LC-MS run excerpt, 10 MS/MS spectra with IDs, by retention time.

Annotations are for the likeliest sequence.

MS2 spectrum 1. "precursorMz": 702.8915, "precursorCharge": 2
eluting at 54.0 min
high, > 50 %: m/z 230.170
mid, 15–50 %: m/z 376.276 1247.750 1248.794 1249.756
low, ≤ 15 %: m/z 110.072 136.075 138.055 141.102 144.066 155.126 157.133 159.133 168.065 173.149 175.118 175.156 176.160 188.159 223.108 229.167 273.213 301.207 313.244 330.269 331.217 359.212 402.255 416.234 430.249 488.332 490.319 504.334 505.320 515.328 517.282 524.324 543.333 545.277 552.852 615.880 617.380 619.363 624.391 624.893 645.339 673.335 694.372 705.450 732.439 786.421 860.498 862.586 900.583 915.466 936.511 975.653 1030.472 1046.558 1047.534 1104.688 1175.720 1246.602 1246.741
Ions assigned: 376.276 (y1 +K[TMT6plex]), 490.319 (y2 +N), 619.363 (y3 +E), 732.439 (y4 +I), 860.498 (y5 +Q), 1046.558 (y7 +GE), 359.212 (b1 +[TMT6plex]-E), 416.234 (b2 +G), 545.277 (b3 +E), 673.335 (b4 +Q), 786.421 (b5 +I), 915.466 (b6 +E), 331.217 (a1), 517.282 (a3), 645.339 (a4), 694.372 (precursor-NH3^2), 230.170 (intact tag)
Possible sequences: {"[TMT6plex]-EGEQIENK[TMT6plex]": "very strong, 99%"}
PTMs: a TMT 6/10/11-plex tag on the N-terminus and a TMT 6/10/11-plex tag on K8
Chemical formula: C54[13C]8H103N13[15N]2O21
Share of listed intensity explained: 42%
Bond coverage: 7 of 7
Observed mass: 1403.768 Da

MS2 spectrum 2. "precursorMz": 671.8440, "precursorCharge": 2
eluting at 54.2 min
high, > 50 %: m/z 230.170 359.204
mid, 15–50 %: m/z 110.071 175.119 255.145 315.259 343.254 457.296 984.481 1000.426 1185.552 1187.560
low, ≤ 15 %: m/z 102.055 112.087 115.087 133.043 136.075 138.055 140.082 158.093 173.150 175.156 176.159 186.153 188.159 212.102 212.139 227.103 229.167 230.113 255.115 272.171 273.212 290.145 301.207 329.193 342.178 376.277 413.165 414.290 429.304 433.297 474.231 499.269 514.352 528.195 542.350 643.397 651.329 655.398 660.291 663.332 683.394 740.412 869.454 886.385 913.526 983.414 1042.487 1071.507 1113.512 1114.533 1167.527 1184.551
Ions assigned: 175.119 (y1 +R), 272.171 (y2 +P), 359.204 (y3 +S), 474.231 (y4 +D), 660.291 (y6 +GE), 886.385 (y8 +PE), 1000.426 (y9 +N), 343.254 (b1 +[TMT6plex]-I), 457.296 (b2 +N), 683.394 (b4 +PE), 740.412 (b5 +G), 869.454 (b6 +E), 984.481 (b7 +D), 1071.507 (b8 +S), 158.093 (y1-NH3), 255.145 (y2-NH3), 342.178 (y3-NH3), 983.414 (y9-NH3), 315.259 (a1), 429.304 (a2), 655.398 (a4), 663.332 (precursor-NH3^2), 212.102 (int(NP)), 227.103 (int(PE)), 413.165 (int(PEGE)), 528.195 (int(PEGED)), 102.055 (immonium E), 112.087 (immonium R-NH3), 230.170 (intact tag)
Possible sequences: {"[TMT6plex]-INPEGEDSPR": "very strong, 99%"}
PTMs: a TMT 6/10/11-plex tag on the N-terminus
Chemical formula: C53[13C]4H92N15[15N]O21
Share of listed intensity explained: 70%
Bond coverage: 8 of 9
Observed mass: 1341.673 Da

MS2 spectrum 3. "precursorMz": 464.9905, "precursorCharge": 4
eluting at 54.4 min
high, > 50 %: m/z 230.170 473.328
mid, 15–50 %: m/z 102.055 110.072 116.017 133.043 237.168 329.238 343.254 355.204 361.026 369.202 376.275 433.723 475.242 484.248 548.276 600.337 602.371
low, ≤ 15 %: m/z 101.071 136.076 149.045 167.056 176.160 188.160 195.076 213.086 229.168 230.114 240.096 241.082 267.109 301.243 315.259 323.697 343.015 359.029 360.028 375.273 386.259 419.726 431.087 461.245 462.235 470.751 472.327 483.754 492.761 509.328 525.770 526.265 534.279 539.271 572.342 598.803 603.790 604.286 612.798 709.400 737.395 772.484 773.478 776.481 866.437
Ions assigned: 376.275 (y1 +K[TMT6plex]), 473.328 (y2 +P), 237.168 (y2^2), 343.254 (b1 +[TMT6plex]-L), 600.337 (b3 +PC[Carbamidomethyl]), 737.395 (b4 +H), 369.202 (b4^2), 866.437 (b5 +E), 433.723 (b5^2), 484.248 (b6^2 +T), 548.276 (b7^2 +Q), 612.798 (b8^2 +E), 475.242 (b6-H2O^2), 539.271 (b7-H2O^2), 603.790 (b8-H2O^2), 604.286 (b8-NH3^2), 315.259 (a1), 572.342 (a3), 709.400 (a4), 230.114 (int(TQ)), 267.109 (int(HE)), 101.071 (immonium Q), 102.055 (immonium E), 110.072 (immonium H), 133.043 (immonium C(cam)), 230.170 (intact tag)
Possible sequences: {"[TMT6plex]-LPC[Carbamidomethyl]HETQEC[Carbamidomethyl]PK[TMT6plex]": "very strong, 99%"}
PTMs: a TMT 6/10/11-plex tag on the N-terminus, carbamidomethylation on C3, carbamidomethylation on C9 and a TMT 6/10/11-plex tag on K11
Chemical formula: C73[13C]8H131N19[15N]2O24S2
Share of listed intensity explained: 65%
Bond coverage: 9 of 10
Species: Canis lupus
Observed mass: 1855.933 Da

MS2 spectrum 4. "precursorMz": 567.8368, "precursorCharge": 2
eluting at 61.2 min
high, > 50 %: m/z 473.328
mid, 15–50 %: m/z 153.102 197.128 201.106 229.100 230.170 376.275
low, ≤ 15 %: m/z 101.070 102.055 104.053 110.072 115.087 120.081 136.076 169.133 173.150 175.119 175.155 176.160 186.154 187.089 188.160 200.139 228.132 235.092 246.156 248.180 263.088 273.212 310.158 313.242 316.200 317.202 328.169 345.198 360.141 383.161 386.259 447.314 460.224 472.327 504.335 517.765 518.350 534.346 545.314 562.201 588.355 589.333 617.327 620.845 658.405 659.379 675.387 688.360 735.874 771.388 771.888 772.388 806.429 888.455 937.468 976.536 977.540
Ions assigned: 376.275 (y1 +K[TMT6plex]), 447.314 (y2 +A), 518.350 (y3 +A), 617.327 (b4), 688.360 (b5 +A), 589.333 (a4), 230.170 (intact tag)
Possible sequences: {"[TMT6plex]-GSGWAAK[TMT6plex]": "strong, 90%"}
PTMs: a TMT 6/10/11-plex tag on the N-terminus and a TMT 6/10/11-plex tag on K7
Chemical formula: C46[13C]8H85N11[15N]2O13
Share of listed intensity explained: 16%
Bond coverage: 3 of 6
Observed mass: 1133.659 Da

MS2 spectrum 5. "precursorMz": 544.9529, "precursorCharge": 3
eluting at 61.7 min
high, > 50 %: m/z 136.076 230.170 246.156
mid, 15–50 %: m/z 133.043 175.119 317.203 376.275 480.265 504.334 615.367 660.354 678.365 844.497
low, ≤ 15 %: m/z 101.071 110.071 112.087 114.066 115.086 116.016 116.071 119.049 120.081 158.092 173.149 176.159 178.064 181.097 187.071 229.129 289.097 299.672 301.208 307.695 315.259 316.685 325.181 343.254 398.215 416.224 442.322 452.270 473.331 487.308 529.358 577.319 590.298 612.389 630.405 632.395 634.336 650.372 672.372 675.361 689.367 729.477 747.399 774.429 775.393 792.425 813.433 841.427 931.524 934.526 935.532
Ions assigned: 376.275 (y1 +K[TMT6plex]), 504.334 (y2 +Q), 632.395 (y3 +Q), 792.425 (y4 +C[Carbamidomethyl]), 317.203 (b1 +[TMT6plex]-S), 480.265 (b2 +Y), 577.319 (b3 +P), 678.365 (b4 +T), 841.427 (b5 +Y), 487.308 (y2-NH3), 615.367 (y3-NH3), 775.393 (y4-NH3), 660.354 (b4-H2O), 452.270 (a2), 650.372 (a4), 813.433 (a5), 289.097 (int(C[Carbamidomethyl]Q)), 101.071 (immonium Q), 133.043 (immonium C(cam)), 136.076 (immonium Y), 230.170 (intact tag)
Possible sequences: {"[TMT6plex]-SYPTYC[Carbamidomethyl]QQK[TMT6plex]": "very strong, 99%"}
PTMs: a TMT 6/10/11-plex tag on the N-terminus, carbamidomethylation on C6 and a TMT 6/10/11-plex tag on K9
Chemical formula: C67[13C]8H115N15[15N]2O21S
Share of listed intensity explained: 55%
Bond coverage: 8 of 8
Species: Canis lupus
Observed mass: 1631.837 Da

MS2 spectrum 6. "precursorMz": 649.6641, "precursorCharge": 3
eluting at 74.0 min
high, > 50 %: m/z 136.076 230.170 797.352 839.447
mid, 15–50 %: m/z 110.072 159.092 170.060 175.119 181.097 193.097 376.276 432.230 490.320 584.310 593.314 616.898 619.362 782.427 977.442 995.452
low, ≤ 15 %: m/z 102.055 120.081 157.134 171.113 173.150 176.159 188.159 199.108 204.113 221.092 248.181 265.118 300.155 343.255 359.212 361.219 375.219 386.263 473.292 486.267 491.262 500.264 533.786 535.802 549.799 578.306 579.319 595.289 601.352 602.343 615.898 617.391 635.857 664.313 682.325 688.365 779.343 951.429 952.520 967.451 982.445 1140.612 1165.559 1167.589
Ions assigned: 376.276 (y1 +K[TMT6plex]), 490.320 (y2 +N), 619.362 (y3 +E), 782.427 (y4 +Y), 839.447 (y5 +G), 432.230 (b2 +[TMT6plex]-SD), 595.289 (b3 +Y), 682.325 (b4 +S), 797.352 (b5 +D), 995.452 (b7 +PT), 1165.559 (b9 +IG), 473.292 (y2-NH3), 601.352 (y3-H2O), 664.313 (b4-H2O), 779.343 (b5-H2O), 977.442 (b7-H2O), 967.451 (a7), 171.113 (int(IG)), 181.097 (int(PT-H2O)), 193.097 (int(GY-CO)), 199.108 (int(PT)), 221.092 (int(GY)), 102.055 (immonium E), 136.076 (immonium Y), 230.170 (intact tag)
Possible sequences: {"[TMT6plex]-SDYSDPTIGYENK[TMT6plex]": "very strong, 99%"}
PTMs: a TMT 6/10/11-plex tag on the N-terminus and a TMT 6/10/11-plex tag on K13
Chemical formula: C80[13C]8H133N17[15N]2O30
Share of listed intensity explained: 64%
Bond coverage: 10 of 12
Species: Canis lupus
Observed mass: 1945.970 Da

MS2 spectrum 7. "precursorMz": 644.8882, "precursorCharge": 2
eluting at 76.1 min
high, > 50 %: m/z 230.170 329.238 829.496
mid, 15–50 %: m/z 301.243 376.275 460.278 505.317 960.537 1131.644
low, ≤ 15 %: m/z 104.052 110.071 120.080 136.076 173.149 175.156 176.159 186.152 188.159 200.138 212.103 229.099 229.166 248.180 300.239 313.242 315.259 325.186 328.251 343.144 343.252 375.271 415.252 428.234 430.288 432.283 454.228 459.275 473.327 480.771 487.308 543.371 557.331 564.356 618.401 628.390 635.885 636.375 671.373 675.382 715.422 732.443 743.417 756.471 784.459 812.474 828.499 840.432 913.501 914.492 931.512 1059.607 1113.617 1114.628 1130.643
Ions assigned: 376.275 (y1 +K[TMT6plex]), 505.317 (y2 +E), 618.401 (y3 +I), 732.443 (y4 +N), 829.496 (y5 +P), 415.252 (y5^2), 960.537 (y6 +M), 480.771 (y6^2), 329.238 (b1 +[TMT6plex]-V), 460.278 (b2 +M), 557.331 (b3 +P), 671.373 (b4 +N), 784.459 (b5 +I), 913.501 (b6 +E), 487.308 (y2-H2O), 715.422 (y4-NH3), 812.474 (y5-NH3), 301.243 (a1), 432.283 (a2), 635.885 (precursor-H2O^2), 636.375 (precursor-NH3^2), 212.103 (int(PN)), 229.099 (int(MP)), 325.186 (int(PNI)), 343.144 (int(MPN)), 454.228 (int(PNIE)), 104.052 (immonium M), 230.170 (intact tag)
Possible sequences: {"[TMT6plex]-VMPNIEK[TMT6plex]": "very strong, 99%"}
PTMs: a TMT 6/10/11-plex tag on the N-terminus and a TMT 6/10/11-plex tag on K7
Chemical formula: C52[13C]8H103N11[15N]2O15S
Share of listed intensity explained: 79%
Bond coverage: 6 of 6
Species: Canis lupus
Observed mass: 1287.762 Da

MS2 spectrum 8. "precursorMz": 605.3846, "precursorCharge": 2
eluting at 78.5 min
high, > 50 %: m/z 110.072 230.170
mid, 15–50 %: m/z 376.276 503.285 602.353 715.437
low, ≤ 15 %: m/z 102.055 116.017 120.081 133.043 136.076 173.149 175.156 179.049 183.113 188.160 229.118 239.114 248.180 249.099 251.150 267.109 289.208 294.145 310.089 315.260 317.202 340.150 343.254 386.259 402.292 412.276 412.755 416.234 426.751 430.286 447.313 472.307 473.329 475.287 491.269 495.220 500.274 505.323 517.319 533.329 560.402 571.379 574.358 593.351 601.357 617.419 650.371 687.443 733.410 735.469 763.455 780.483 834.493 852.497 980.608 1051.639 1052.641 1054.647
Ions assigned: 376.276 (y1 +K[TMT6plex]), 447.313 (y2 +A), 560.402 (y3 +L), 617.419 (y4 +G), 780.483 (y5 +Y), 317.202 (b1 +[TMT6plex]-S), 430.286 (b2 +L), 593.351 (b3 +Y), 650.371 (b4 +G), 763.455 (b5 +L), 834.493 (b6 +A), 412.276 (b2-H2O), 289.208 (a1), 402.292 (a2), 136.076 (immonium Y), 230.170 (intact tag)
Possible sequences: {"[TMT6plex]-SLYGLAK[TMT6plex]": "very strong, 99%"}
PTMs: a TMT 6/10/11-plex tag on the N-terminus and a TMT 6/10/11-plex tag on K7
Chemical formula: C51[13C]8H98N10[15N]2O14
Share of listed intensity explained: 26%
Bond coverage: 6 of 6
Species: Canis lupus
Observed mass: 1208.755 Da

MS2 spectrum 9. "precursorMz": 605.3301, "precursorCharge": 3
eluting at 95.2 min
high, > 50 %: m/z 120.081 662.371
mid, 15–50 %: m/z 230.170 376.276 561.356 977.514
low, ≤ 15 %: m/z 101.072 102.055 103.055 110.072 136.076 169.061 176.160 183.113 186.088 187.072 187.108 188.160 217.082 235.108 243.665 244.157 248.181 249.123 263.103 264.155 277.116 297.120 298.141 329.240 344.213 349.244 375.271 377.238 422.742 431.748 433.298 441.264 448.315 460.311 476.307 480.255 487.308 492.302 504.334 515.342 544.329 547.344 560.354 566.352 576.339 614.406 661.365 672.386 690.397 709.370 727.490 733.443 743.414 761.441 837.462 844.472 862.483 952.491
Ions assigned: 376.276 (y1 +K[TMT6plex]), 504.334 (y2 +Q), 561.356 (y3 +G), 690.397 (y4 +E), 837.462 (y5 +F), 952.491 (y6 +D), 377.238 (b1 +[TMT6plex]-F), 476.307 (b2 +V), 547.344 (b3 +A), 662.371 (b4 +D), 761.441 (b5 +V), 862.483 (b6 +T), 977.514 (b7 +D), 487.308 (y2-NH3), 244.157 (y2-NH3^2), 544.329 (y3-NH3), 672.386 (y4-H2O), 844.472 (b6-H2O), 349.244 (a1), 448.315 (a2), 733.443 (a5), 186.088 (int(GQ)), 187.072 (int(AD)), 217.082 (int(TD)), 235.108 (int(DF-CO)), 249.123 (int(FE-CO)), 263.103 (int(DF)), 277.116 (int(FE)), 101.072 (immonium Q), 102.055 (immonium E), 120.081 (immonium F), 230.170 (intact tag)
Possible sequences: {"[TMT6plex]-FVADVTDFEGQK[TMT6plex]": "very strong, 99%"}
PTMs: a TMT 6/10/11-plex tag on the N-terminus and a TMT 6/10/11-plex tag on K12
Chemical formula: C77[13C]8H130N16[15N]2O25
Share of listed intensity explained: 80%
Bond coverage: 11 of 11
Species: Canis lupus
Observed mass: 1812.968 Da

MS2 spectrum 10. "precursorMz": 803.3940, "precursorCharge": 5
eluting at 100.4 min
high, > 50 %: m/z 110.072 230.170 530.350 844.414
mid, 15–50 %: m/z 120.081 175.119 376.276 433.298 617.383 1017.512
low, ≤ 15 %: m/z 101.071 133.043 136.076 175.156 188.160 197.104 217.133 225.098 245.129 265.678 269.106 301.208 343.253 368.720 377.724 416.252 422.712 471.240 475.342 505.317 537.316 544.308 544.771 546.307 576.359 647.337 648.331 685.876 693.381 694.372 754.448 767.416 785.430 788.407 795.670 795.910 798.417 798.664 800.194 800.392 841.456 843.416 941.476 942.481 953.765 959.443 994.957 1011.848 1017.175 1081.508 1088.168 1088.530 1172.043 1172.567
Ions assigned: 376.276 (y1 +K[TMT6plex]), 433.298 (y2 +G), 530.350 (y3 +P), 265.678 (y3^2), 617.383 (y4 +S), 754.448 (y5 +H), 377.724 (y5^2), 685.876 (y11^2), 767.416 (y12^2 +Y), 788.407 (y19^3), 416.252 (b1 +[TMT6plex]-W), 544.308 (b2 +Q), 844.414 (b5 +QGD), 941.476 (b6 +P), 1088.530 (b7 +F), 1172.043 (b18^2), 953.765 (b22^3), 368.720 (y5-H2O^2), 1172.567 (b8-NH3), 197.104 (int(SH-CO)), 217.133 (int(PF-CO)), 225.098 (int(SH)), 245.129 (int(PF)), 269.106 (int(MH)), 101.071 (immonium Q), 110.072 (immonium H), 120.081 (immonium F), 133.043 (immonium C(cam)), 136.076 (immonium Y), 230.170 (intact tag)
Possible sequences: {"[TMT6plex]-WQQGDPFTC[Carbamidomethyl]AVMHEALQNHYTDLSLSHSPGK[TMT6plex]": "very strong, 99%"}
PTMs: a TMT 6/10/11-plex tag on the N-terminus, carbamidomethylation on C9 and a TMT 6/10/11-plex tag on K31
Chemical formula: C171[13C]8H268N46[15N]2O53S2
Share of listed intensity explained: 71%
Bond coverage: 15 of 30
Observed mass: 4011.934 Da

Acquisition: The analysed material came from Canis lupus familiaris. Cerebrospinal fluid proteomes of healthy dogs, dogs with idiopathic epilepsy with or without antiepileptic medication, and dogs with seizures due to structural brain abnormalities were compared. Individual samples were TMT-labelled and multiplexed with a pooled internal standard. Sample conditions: material: cerebrospinal fluid. Digestion was done with trypsin. Instrument = Q Exactive Plus.